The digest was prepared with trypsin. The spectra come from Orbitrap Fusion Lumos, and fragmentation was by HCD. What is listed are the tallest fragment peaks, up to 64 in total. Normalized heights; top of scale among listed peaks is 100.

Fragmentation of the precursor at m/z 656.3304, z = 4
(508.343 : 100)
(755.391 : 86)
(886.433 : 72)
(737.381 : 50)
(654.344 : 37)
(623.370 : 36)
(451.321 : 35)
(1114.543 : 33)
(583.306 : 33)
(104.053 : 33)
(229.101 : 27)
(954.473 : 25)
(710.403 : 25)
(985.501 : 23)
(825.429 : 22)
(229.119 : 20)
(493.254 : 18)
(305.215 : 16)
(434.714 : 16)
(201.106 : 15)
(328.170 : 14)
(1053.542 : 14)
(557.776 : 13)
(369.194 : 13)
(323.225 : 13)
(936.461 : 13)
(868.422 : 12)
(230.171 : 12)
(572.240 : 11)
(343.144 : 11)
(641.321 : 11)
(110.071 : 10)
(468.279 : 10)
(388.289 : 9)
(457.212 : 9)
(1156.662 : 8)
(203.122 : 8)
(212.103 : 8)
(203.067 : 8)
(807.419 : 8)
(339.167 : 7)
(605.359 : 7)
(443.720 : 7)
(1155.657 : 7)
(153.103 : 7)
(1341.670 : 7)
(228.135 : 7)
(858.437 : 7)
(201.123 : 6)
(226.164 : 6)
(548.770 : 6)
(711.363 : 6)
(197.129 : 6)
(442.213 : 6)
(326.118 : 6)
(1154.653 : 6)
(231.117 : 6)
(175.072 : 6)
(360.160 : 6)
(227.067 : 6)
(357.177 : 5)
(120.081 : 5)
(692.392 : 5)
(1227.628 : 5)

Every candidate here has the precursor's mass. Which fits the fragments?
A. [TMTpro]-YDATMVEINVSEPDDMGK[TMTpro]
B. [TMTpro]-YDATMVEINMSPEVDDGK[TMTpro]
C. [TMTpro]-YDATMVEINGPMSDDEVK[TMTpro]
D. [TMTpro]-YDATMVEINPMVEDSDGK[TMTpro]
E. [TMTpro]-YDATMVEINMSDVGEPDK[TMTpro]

D, i.e. [TMTpro]-YDATMVEINPMVEDSDGK[TMTpro]. How many b and y ions does each candidate match? 13 for A, 14 for B, 12 for C, 18 for D and 12 for E.

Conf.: confident
Ion assignments: y2 = 508.343, b4 = 755.391, b5 = 886.433, b4-H2O = 737.381, b3 = 654.344, y3 = 623.370, y1 = 451.321, b7 = 1114.543, b2 = 583.306, Imm-M = 104.053, internal PM = 229.101, y6 = 954.473, y4 = 710.403, b6 = 985.501, y5 = 825.429, internal VE = 229.119, tag ion = 305.215, internal PM-CO = 201.106, internal PMV = 328.170, y7 = 1053.542, y6-H2O = 936.461, b5-H2O = 868.422, internal PMVED = 572.240, internal NPM = 343.144, y9++ = 641.321, b1 = 468.279, internal PMVE = 457.212, internal MV-CO = 203.122, internal NP = 212.103, internal DS = 203.067, y5-H2O = 807.419, internal EIN-H2O = 339.167, y3-H2O = 605.359, b9 = 1341.670, internal IN = 228.135, a5 = 858.437, internal VE-CO = 201.123, y1++ = 226.164, internal NPMV = 442.213, internal MV = 231.117, internal DS-CO = 175.072, internal MVE = 360.160, internal EIN = 357.177, y4-H2O = 692.392, b8 = 1227.628